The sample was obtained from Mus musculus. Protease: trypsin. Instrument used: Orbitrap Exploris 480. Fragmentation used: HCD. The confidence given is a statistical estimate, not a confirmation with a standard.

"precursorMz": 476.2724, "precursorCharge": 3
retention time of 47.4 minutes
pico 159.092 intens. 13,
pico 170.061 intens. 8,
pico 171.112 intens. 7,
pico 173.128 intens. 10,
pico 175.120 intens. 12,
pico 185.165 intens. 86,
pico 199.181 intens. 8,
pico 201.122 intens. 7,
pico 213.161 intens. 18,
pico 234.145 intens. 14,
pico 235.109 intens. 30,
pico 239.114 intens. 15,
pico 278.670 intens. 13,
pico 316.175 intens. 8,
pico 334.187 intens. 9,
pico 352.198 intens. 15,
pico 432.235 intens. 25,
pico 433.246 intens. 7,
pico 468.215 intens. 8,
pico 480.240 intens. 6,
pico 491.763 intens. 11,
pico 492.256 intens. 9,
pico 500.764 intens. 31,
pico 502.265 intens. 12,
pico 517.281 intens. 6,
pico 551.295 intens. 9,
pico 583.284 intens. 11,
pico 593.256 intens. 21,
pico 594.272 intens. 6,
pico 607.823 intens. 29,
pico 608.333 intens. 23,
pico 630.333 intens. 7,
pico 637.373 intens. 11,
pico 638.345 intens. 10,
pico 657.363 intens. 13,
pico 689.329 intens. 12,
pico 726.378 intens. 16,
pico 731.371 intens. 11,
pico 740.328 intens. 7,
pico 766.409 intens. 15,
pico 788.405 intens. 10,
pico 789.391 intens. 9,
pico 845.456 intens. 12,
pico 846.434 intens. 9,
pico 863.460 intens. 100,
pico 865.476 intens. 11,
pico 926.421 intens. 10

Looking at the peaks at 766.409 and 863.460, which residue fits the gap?
The gap is 97.051, which matches proline (P), residue mass 97.053.

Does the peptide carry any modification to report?
No, nothing to report.

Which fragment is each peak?
185.165,a2
213.161,b2
234.145,y2
239.114,int TH
334.187,int LTH-H2O
352.198,int LTH
432.235,y7++
491.763,y8-H2O++
492.256,y8-NH3++
500.764,y8++
502.265,int PEKF
551.295,y9++
607.823,y10++
637.373,y5
657.363,y11++
766.409,y6
845.456,y7-H2O
846.434,y7-NH3
863.460,y7

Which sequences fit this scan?
LVLTHPEKFQSK (confident, 99%)